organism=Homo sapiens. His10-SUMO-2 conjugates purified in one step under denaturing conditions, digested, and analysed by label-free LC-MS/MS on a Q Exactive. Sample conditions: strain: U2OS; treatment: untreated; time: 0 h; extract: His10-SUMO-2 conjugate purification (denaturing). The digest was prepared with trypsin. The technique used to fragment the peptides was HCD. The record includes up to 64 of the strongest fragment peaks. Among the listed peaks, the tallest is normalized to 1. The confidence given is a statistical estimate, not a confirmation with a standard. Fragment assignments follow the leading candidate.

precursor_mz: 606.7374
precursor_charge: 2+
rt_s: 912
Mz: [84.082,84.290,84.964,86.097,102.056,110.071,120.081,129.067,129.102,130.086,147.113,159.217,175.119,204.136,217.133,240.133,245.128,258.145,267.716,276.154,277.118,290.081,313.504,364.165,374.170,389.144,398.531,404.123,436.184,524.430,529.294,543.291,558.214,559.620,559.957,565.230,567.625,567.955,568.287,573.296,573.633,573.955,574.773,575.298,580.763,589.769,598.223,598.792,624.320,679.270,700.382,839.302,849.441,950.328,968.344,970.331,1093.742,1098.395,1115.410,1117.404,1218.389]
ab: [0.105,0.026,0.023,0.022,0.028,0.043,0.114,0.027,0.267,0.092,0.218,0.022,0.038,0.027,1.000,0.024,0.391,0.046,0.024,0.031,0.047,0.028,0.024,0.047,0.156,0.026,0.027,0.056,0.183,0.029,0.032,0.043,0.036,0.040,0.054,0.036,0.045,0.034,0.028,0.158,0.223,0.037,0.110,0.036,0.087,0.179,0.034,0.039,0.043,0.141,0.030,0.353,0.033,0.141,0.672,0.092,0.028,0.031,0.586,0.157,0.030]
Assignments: 147.113 [y1+ +K] | 276.154 [y2+ +E] | 436.184 [y3+ +C[+57.0215]] | 565.230 [y4+ +E] | 679.270 [y5+ +N] | 839.302 [y6+ +C[+57.0215]] | 968.344 [y7+ +E] | 1115.410 [y8+ +F] | 558.214 [y8++] | 245.128 [b2+ +PF] | 374.170 [b3+ +E] | 129.102 [y1-H2O+] | 130.086 [y1-NH3+] | 258.145 [y2-H2O+] | 950.328 [y7-H2O+] | 1098.395 [y8-NH3+] | 217.133 [a2+] | 598.223 [prec-NH3++] | 277.118 [internal-FE] | 290.081 [internal-EC[+57.0215]] | 404.123 [internal-EC[+57.0215]N] | 84.082 [immonium K-NH3] | 102.056 [immonium E] | 120.081 [immonium F]
Shortlist:
* PFEC[+57.0215]NEC[+57.0215]EK (more likely than not)
* PFQ[+0.9840]C[+57.0215]NEC[+57.0215]EK (less likely)